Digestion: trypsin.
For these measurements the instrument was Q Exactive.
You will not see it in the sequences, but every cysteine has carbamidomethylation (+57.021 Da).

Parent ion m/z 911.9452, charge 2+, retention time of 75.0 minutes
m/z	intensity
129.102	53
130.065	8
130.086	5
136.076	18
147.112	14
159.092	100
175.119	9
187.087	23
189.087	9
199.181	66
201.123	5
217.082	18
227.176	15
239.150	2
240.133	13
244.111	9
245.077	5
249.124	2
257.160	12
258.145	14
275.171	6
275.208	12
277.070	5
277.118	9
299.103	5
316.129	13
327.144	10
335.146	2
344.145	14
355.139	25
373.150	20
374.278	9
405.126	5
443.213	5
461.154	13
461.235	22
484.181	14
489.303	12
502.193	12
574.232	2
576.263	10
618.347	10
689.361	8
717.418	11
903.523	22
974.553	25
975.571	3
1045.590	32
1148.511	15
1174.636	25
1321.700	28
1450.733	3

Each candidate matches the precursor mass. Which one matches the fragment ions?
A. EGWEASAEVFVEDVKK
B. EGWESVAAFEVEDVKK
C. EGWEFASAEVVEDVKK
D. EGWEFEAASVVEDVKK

D, which is EGWEFEAASVVEDVKK.

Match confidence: very strong
Fragment matches:
129.102  y1-H2O
130.086  y1-NH3
147.112  y1
159.092  imm. W
217.082  int ED-CO
240.133  int ASV-H2O
244.111  int GW
245.077  int ED
249.124  int EF-CO
258.145  int ASV
275.208  y2
277.118  int EF
316.129  int WE
344.145  int VED
355.139  b3-H2O
373.150  b3
374.278  y3
443.213  int VVED
484.181  b4-H2O
489.303  y4
502.193  b4
618.347  y5
717.418  y6
903.523  y8
974.553  y9
1045.590  y10
1174.636  y11
1321.700  y12
1450.733  y13